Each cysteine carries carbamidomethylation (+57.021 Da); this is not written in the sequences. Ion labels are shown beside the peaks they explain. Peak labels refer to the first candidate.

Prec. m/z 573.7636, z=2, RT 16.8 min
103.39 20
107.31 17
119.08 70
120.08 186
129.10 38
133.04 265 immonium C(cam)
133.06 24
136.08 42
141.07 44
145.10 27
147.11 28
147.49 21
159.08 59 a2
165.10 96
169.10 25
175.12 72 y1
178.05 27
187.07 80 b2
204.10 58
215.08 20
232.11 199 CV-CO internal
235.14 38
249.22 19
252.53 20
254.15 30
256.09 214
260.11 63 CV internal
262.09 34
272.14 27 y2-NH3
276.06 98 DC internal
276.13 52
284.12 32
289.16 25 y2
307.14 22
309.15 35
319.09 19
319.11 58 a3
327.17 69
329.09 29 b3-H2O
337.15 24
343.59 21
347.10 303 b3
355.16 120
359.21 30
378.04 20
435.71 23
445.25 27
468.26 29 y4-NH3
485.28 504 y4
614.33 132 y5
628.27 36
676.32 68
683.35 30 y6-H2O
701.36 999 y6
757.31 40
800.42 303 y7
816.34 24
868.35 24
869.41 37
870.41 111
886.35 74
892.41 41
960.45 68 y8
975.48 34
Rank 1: ADCVSEPVNR 99%
Modified residues: only the fixed ones
Theoretical neutral mass: 1145.5135 Da
Backbone bonds with an ion: 7 of 9
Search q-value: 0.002
Precursor neutral mass: 1145.513 Da
Specificity: one end was not made by the enzyme

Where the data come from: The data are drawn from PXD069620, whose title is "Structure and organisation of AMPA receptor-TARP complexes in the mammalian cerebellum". Species of origin: Sus scrofa domesticus. Synaptosomes were solubilised in digitonin or LMNG, with optional anti-GluA2 pre-depletion, then GluA4 complexes were purified by nanobody. Eluates were reduced, alkylated and trypsin-digested, then desalted on stage tips. Nano-LC C18 Q Exactive Plus DDA top15; MaxQuant LFQ/iBAQ. Sample details: material: cerebellar synaptosome AMPA receptor complexes; treatment: GluA4 nanobody (Nb74) pull-down. The proteins were cleaved with trypsin. MS instrument: Q Exactive Plus | fragmentation: HCD.